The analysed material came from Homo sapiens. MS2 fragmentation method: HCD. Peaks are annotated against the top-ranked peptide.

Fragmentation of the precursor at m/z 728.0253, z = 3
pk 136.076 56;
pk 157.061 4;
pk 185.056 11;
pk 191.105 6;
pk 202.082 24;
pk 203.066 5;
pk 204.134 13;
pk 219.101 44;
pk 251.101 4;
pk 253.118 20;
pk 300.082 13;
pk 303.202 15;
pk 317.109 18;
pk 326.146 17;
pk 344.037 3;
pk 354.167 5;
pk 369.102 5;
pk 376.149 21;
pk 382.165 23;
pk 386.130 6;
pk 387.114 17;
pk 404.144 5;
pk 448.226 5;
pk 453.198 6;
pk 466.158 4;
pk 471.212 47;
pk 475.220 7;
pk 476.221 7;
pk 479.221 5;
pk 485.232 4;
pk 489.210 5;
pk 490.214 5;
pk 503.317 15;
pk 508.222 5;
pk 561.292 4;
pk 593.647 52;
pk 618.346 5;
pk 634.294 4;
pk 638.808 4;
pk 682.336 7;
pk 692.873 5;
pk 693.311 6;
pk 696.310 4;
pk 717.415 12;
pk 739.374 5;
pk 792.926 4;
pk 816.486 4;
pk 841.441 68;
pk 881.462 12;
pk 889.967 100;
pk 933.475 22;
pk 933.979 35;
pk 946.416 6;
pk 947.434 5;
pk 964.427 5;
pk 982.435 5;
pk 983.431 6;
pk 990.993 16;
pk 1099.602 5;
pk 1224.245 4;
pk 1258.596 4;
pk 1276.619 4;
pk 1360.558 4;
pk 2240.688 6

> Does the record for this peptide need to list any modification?
No, none to report.

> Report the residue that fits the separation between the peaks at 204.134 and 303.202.
Gap 99.068: valine (V), residue mass 99.068.

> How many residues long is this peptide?
Its length is 21 residues.

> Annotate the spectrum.
889.967  y(17)^2+
841.441  y(16)^2+
933.979  y(18)^2+ iso1
202.082  b(2)
933.475  y(18)^2+
376.149  a(4)
317.109  b(3)
387.114  b(4)-17
990.993  y(19)^2+
303.202  y(3)
503.317  y(5)
300.082  b(3)-17
204.134  y(2)
881.462  y(17)-17^2+
717.415  y(7)
185.056  b(2)-17
386.130  b(4)-18
618.346  y(6)
692.873  y(13)^2+
404.144  b(4)
1099.602  y(11)
203.066  int. DS
816.486  y(8)
792.926  y(15)^2+

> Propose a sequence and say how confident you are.
1) SNDSPPAEREPGEVVDSLVGK | secure, 99%